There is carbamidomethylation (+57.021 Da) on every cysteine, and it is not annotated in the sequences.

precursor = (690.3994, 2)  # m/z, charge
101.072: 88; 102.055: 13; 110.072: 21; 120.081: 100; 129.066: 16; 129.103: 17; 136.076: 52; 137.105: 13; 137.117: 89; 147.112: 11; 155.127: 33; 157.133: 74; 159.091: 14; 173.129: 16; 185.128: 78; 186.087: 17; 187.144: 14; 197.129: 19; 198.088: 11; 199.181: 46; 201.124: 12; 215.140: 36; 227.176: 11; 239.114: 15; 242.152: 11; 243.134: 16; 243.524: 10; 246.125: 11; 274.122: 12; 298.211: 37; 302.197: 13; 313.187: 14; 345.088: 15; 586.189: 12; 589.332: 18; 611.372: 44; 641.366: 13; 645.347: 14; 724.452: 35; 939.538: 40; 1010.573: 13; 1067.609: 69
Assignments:
- y2, 298.211
- y5, 611.372
- y6, 724.452
- y8, 939.538
- y9, 1010.573
- y10, 1067.609
- b2, 185.128
- b3, 313.187
- y11-H2O(2+), 589.332
- a2, 157.133
- imm. Q, 101.072
- imm. E, 102.055
Possible identities:
1) ALQGASQIIAEIR(+10.01) | 99%
Molecular formula: C53[13C]6H104N14[15N]4O19
Precursor mass error: +2.5 ppm
Bonds covered: 7 of 12
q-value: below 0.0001
Order taken from the database: A1-L2, S6-Q7, I9-E11, I12-R13

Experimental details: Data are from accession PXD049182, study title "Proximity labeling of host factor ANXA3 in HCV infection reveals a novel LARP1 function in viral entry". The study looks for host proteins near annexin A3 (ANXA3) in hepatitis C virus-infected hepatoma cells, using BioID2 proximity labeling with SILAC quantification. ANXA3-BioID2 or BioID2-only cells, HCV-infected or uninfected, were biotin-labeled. Conditions of this sample: organism: Homo sapiens; hepatitis C virus; strain: Huh7.5; material: cell lysate streptavidin pull-down; extract: biotinylated proteins, streptavidin enrichment, in-gel trypsin digest. The digest was prepared with trypsin. Fragmentation was carried out by HCD, with Q Exactive as the instrument.